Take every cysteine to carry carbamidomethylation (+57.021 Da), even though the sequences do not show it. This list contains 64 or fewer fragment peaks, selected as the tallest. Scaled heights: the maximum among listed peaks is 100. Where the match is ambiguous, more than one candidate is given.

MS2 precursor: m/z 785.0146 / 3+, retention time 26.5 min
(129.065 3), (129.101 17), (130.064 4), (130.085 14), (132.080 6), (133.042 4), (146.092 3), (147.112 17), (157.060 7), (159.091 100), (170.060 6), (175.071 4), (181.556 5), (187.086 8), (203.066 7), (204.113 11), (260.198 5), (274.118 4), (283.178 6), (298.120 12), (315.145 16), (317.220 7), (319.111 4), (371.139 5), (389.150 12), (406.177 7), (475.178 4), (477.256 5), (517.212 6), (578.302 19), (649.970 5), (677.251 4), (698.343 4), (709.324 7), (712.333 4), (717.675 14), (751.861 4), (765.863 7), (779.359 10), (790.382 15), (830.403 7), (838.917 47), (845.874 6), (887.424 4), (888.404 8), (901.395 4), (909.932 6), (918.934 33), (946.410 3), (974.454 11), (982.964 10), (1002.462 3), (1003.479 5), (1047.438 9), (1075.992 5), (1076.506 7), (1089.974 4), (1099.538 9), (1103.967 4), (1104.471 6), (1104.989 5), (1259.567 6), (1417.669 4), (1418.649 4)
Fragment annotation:
130.085: y1-NH3
147.112: y1
159.091: W immonium
175.071: a2
203.066: b2
260.198: y2
283.178: int PGK
315.145: int WQ
317.220: y3
319.111: int TCG
371.139: b3-H2O
389.150: b3
475.178: int WQC
477.256: y4
517.212: b4
578.302: y5
677.251: b5
779.359: precursor-NH3^3
790.382: y7
830.403: y14-NH3^2
838.917: y14^2
909.932: y15-H2O^2
918.934: y15^2
974.454: y16-NH3^2
982.964: y16^2
1047.438: b17^2
1075.992: y17^2
1103.967: b18^2
1104.471: b18^2 13C
Rank 1: SDWQCPGKKRCCPDTCGIK - 0.99
PTMs: only the fixed ones
Molecular formula: C95H153N31O31S4
Monoisotopic mass: 2352.0232 Da
Precursor error: -0.5 ppm
Intensity explained: 65%
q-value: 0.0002
From protein: Antileukoproteinase (SLPI, P03973)
Taxon: Homo sapiens
Precursor neutral mass: 2352.022 Da
Stretches of unproven order: S1-D2, P6-C12, P13-D14

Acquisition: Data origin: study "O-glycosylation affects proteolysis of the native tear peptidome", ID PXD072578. The specimen is from Homo sapiens. Endogenous (native) tear fluid peptides were profiled to characterise circulating O-glycopeptides and how O-glycan proximity affects proteolytic cleavage. Tear fluid from two individual donors and one pooled sample was analysed label-free without enzymatic digestion. Sample conditions: material: tear fluid; extract: endogenous peptides (10 kDa filtrate). Take into account that no protease digestion was applied to these peptides. Peptides were fragmented with HCD and the spectra were recorded on Orbitrap Eclipse.